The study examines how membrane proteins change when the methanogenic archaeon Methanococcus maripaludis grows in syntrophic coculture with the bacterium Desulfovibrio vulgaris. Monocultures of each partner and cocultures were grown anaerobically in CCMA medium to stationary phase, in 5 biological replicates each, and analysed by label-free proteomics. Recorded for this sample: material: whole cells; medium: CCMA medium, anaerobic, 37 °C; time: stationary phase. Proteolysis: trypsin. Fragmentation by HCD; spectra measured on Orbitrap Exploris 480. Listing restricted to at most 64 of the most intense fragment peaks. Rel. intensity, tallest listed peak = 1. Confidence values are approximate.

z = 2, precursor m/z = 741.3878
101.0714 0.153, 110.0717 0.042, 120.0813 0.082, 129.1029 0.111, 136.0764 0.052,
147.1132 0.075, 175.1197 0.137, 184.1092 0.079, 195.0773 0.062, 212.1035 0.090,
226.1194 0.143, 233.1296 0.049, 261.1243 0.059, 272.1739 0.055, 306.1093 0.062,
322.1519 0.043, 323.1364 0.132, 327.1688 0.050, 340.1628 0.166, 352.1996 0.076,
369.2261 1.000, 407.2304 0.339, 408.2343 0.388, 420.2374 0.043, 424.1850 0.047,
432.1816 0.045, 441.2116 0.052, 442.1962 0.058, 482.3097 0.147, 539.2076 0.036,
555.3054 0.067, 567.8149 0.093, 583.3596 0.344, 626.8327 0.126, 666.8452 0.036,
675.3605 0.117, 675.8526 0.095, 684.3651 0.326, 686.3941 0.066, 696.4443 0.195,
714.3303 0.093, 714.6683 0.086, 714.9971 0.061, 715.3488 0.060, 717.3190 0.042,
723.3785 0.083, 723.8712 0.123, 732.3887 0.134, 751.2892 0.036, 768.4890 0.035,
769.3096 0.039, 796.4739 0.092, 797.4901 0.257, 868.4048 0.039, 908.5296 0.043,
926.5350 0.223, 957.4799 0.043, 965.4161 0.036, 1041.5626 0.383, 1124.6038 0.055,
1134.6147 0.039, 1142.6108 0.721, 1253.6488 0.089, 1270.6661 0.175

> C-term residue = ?
R (arginine).

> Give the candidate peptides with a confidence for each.
NPQTDETITLPPR
Match probability: 99%

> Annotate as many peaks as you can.
175.1197,y1
272.1739,y2
369.2261,y3
482.3097,y4
583.3596,y5
696.4443,y6
797.4901,y7
926.5350,y8
1041.5626,y9
1142.6108,y10
1270.6661,y11
684.3651,y12^2
212.1035,b2
340.1628,b3
441.2116,b4
352.1996,y3-NH3
908.5296,y8-H2O
1124.6038,y10-H2O
1253.6488,y11-NH3
626.8327,y11-H2O^2
675.3605,y12-H2O^2
675.8526,y12-NH3^2
195.0773,b2-NH3
322.1519,b3-H2O
323.1364,b3-NH3
424.1850,b4-NH3
539.2076,b5-NH3
769.3096,b7-NH3
184.1092,a2
732.3887,parent-H2O^2
226.1194,internal PQ
327.1688,internal PQT
442.1962,internal PQTD
101.0714,Q immonium

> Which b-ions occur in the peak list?
b2, b3 and b4.